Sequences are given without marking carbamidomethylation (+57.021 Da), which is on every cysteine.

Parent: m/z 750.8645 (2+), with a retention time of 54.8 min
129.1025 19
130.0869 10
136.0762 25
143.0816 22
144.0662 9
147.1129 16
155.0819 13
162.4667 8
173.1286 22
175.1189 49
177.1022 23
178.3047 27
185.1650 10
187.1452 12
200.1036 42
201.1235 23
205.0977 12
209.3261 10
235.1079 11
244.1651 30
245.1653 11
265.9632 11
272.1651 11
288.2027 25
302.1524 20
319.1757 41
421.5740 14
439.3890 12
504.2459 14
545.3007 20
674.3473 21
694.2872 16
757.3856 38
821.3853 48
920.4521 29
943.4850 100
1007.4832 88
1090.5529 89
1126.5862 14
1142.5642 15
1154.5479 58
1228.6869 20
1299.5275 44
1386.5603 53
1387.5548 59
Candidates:
  AAGFFSVM(ox)EQELR - very high
Modified residues: oxidation on M8
Calculated monoisotopic mass: 1499.7079 Da
Cleavages seen: 10 of 12
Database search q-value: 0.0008
Order not fixed by the main ion series: Q10-E11
What each peak is: y8-CH4SO = 943.4850, y9-CH4SO = 1090.5529, y8 = 1007.4832, y9 = 1154.5479, y1 = 175.1189, y6 = 821.3853, b3 = 200.1036, y6-CH4SO = 757.3856, y7 = 920.4521, y2 = 288.2027, b2 = 143.0816, y5 = 674.3473, y4 = 545.3007, y8 2+ = 504.2459

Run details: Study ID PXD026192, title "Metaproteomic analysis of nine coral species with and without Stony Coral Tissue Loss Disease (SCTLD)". The proteins were cleaved with trypsin. MS/MS acquired on Orbitrap Fusion Lumos.